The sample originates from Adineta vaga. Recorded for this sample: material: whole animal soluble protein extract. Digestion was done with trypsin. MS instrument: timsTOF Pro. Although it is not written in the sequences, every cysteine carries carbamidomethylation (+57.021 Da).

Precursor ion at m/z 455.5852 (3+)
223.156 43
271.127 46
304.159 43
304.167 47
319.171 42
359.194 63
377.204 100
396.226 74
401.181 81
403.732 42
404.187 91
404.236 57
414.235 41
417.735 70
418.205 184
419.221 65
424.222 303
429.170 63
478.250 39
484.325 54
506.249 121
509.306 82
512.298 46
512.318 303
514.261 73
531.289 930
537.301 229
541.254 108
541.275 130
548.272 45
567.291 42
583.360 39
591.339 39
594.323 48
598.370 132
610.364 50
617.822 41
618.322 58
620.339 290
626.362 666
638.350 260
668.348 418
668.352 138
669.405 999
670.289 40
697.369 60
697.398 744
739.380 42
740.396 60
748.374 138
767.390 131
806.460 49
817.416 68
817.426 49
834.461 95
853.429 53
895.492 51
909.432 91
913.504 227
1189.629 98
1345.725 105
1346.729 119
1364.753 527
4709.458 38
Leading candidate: IRLENAHLNER
Posterior probability: 0.99
PTMs: none; Molecular formula: C57H97N21O18; Calculated monoisotopic mass: 1363.7320 Da; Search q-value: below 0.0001; Precursor neutral mass: 1363.734 Da
What each peak is:
* 669.405 = a6
* 531.289 = y4
* 697.398 = b6
* 626.362 = b5
* 668.348 = y5
* 512.318 = b4
* 418.205 = y3
* 598.370 = a5
* 834.461 = b7
* 401.181 = y3-NH3
* 514.261 = y4-NH3
* 417.735 = b7 2+
* 618.322 = y10-NH3 2+ M+1
* 484.325 = a4
* 853.429 = y7
* 806.460 = a7
* 817.426 = b7-NH3
* 304.159 = y2
* 739.380 = y6
* 617.822 = y10-NH3 2+